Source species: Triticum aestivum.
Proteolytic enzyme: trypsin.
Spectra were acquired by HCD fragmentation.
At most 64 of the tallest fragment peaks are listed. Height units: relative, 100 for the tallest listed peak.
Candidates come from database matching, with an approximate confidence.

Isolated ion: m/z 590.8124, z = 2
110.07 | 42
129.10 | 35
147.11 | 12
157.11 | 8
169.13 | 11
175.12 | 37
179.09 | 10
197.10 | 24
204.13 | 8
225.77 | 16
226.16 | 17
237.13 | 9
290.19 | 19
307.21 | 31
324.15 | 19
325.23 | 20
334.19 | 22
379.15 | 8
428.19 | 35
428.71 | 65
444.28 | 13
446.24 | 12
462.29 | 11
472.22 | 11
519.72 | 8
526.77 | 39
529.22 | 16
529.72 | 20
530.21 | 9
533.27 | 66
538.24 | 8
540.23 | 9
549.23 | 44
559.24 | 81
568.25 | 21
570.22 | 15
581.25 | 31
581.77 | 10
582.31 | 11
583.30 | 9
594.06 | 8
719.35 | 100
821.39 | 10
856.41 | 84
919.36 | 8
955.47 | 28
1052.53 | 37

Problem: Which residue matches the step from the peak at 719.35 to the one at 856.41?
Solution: Peak-to-peak difference 137.06; matches histidine (H), residue mass 137.06.

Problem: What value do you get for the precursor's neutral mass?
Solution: 1179.610 Da. Working: subtract the proton mass 1.00728 from the m/z, then multiply by 2.

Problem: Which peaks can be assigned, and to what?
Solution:
mz,ion
175.12,y1 +R
446.24,y4 +PSS
533.27,y5 +S
719.35,y6 +W
856.41,y7 +H
428.71,y7++
955.47,y8 +V
1052.53,y9 +P
526.77,y9++
226.16,b2 +KP
325.23,b3 +V
462.29,b4 +H
157.11,y1-H2O
307.21,b3-H2O
444.28,b4-H2O
582.31,precursor-NH3++
237.13,int VH
324.15,int HW
334.19,int PVH
110.07,imm(H)

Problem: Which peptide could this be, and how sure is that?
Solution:
- KPVHWSPSSR (confidence 0.99)